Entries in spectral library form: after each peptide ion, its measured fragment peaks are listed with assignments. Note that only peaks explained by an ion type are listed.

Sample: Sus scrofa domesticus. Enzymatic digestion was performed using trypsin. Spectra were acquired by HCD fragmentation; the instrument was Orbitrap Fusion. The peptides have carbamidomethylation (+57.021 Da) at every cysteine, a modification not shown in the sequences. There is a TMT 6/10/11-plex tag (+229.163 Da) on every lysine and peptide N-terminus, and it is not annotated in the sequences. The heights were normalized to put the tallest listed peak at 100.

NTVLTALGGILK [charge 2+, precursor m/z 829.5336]
230.170 100 tag ion
344.213 8 b1
376.275 87 y1
445.260 12 b2
489.359 16 y2
544.328 16 b3
657.412 11 b4
716.486 15 y5
758.456 11 b5
1001.649 9 y8
Confidence in the match: very strong, 99%

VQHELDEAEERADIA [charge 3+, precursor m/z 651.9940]
102.055 18 imm. E
110.071 90 imm. H
230.170 64 tag ion
297.681 55 b3++
301.243 11 a1
329.238 22 b1
362.203 67 b4++
457.297 100 b2
476.258 25 b6++
566.360 10 a3
594.355 34 b3
674.347 16 y6
723.401 10 b4
803.392 12 y7
874.426 17 y8
1003.470 16 y9
1118.494 21 y10
1231.578 13 y11
Confidence in the match: very strong, 99%